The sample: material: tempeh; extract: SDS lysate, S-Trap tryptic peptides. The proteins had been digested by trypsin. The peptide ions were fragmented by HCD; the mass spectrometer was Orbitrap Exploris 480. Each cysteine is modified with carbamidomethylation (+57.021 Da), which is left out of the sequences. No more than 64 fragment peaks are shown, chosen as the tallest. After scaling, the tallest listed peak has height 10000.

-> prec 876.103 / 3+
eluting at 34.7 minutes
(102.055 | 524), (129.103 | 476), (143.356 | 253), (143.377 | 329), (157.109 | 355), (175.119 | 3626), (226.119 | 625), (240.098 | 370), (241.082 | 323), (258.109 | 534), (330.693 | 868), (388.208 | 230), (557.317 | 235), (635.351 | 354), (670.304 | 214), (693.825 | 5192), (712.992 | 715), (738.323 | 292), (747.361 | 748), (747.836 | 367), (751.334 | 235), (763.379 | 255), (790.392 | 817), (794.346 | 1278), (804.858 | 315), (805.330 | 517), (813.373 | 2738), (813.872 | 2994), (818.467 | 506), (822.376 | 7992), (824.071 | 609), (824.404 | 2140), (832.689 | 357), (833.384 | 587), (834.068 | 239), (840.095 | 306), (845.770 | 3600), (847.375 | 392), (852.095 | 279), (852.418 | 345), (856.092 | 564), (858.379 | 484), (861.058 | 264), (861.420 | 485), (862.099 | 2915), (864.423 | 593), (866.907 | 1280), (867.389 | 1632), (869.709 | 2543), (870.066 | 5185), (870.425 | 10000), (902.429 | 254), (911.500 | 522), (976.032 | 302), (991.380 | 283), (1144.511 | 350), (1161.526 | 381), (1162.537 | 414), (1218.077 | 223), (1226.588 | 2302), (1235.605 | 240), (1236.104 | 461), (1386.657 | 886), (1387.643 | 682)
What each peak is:
| m/z | ion |
|---|---|
| 870.425 | prec-NH3 3+ |
| 175.119 | y1 |
| 1226.588 | b20 2+ |
| 790.392 | y19 3+ |
| 102.055 | imm. E |
| 911.500 | y15 2+ |
| 818.467 | y13 2+ |
| 157.109 | y1-H2O |
| 635.351 | y10 2+ |
| 976.032 | y16 2+ |
| 991.380 | b8 |
| 763.379 | y6 |
| 1218.077 | b20-NH3 2+ |
| 670.304 | b11-H2O 2+ |
Match: KEECEEGEIPRPRPRPQHPER
Estimated confidence: 0.85
Other contenders: something unlisted - 0.15
PTMs: only the fixed ones
Chemical formula: C109H176N38O36S
Matched intensity: 27%
Bonds covered: 7 of 20
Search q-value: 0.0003
Termini: one end was not made by the enzyme
Order not shown by the fragments: K1-E2, E3-E5, G7-E8, I9-R11, P12-R15, P16-E20